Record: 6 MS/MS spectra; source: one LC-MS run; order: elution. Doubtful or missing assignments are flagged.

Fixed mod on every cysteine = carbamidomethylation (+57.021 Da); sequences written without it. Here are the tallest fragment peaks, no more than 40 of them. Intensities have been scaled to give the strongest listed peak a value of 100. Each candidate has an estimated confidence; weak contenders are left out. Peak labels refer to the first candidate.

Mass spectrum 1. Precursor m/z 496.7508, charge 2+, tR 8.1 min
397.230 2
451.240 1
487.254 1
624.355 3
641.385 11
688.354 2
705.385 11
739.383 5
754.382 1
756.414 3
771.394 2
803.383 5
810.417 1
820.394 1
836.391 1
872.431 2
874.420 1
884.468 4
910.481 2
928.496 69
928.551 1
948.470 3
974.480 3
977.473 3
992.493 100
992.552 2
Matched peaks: y6-CH4SO 641.39 | y6-NH3 688.35 | y6 705.39 | b8-CH4SO 754.38 | y7-CH4SO 756.41 | y7-NH3 803.38 | y7 820.39 | y8-NH3 874.42 | precursor 992.49
Top candidate: TADGGIM[Oxidation]RR
Match confidence: medium
Could also be: none
Observed mass: 991.487 Da

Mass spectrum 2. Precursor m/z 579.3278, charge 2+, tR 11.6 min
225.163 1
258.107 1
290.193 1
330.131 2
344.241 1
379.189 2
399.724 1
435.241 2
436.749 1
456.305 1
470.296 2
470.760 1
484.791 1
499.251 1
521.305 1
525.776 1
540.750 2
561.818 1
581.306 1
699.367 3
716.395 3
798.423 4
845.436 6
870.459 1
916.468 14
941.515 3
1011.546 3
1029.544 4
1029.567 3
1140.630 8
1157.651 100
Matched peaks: b7^2 399.72 | b8^2 435.24 | b4 470.30 | b9^2 470.76 | b7 798.42 | b10 1011.55 | precursor 1157.65
Top candidate: DLKLAQEAAAK
Match confidence: low
Could also be: none
Observed mass: 1156.641 Da

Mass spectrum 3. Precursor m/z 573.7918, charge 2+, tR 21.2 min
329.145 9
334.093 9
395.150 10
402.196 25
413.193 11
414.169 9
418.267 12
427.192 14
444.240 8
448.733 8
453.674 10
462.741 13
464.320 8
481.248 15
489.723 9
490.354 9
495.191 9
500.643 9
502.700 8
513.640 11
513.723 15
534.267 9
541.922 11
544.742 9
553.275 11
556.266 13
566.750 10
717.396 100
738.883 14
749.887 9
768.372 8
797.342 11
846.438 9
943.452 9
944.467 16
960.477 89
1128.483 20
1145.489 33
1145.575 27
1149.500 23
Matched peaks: none
Top candidate: no reliable match
Observed mass: 1145.569 Da

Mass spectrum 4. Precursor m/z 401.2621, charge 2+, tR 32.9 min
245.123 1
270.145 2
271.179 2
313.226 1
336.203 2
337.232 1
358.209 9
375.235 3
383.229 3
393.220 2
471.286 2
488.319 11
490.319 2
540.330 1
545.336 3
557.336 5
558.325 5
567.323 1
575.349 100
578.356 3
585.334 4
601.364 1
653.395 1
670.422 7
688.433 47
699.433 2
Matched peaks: y2-NH3 271.18 | y6-NH3^2 336.20 | y3-NH3 358.21 | y3 375.24 | y4-NH3 471.29 | y4 488.32 | y5-H2O 557.34 | y5-NH3 558.33 | y5 575.35 | y6-H2O 670.42 | y6 688.43
Top candidate: ILSLSIR
Match confidence: fairly high
Could also be: none
Mods: none
Calculated monoisotopic mass: 800.5120 Da
Backbone bonds with an ion: 4 of 6
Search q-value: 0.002
Species: Caulobacter vibrioides
Observed mass: 800.510 Da

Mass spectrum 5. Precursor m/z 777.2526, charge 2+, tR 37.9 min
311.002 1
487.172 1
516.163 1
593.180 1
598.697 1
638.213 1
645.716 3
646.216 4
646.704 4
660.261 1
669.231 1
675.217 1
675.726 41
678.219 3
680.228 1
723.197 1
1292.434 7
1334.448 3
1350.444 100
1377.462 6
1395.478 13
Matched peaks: none
Top candidate: unidentified
Observed mass: 1552.491 Da

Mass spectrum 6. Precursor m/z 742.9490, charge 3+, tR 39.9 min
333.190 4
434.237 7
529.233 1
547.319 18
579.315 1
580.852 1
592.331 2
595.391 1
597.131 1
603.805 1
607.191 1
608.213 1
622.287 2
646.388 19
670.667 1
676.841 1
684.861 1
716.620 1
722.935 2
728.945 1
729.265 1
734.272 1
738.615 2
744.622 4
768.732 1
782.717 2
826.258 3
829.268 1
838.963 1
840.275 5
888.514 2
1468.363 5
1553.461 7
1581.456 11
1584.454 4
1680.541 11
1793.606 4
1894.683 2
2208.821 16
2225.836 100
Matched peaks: none
Top candidate: unknown
Observed mass: 2225.825 Da

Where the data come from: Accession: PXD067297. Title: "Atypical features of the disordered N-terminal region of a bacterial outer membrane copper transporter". Species of origin: Caulobacter vibrioides NA1000. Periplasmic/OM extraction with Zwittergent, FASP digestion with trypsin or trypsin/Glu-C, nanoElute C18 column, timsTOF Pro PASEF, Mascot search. Sample conditions: strain: NA1000; medium: PYE. Digestion of the proteins employed trypsin. Tandem mass spectra were obtained on timsTOF Pro.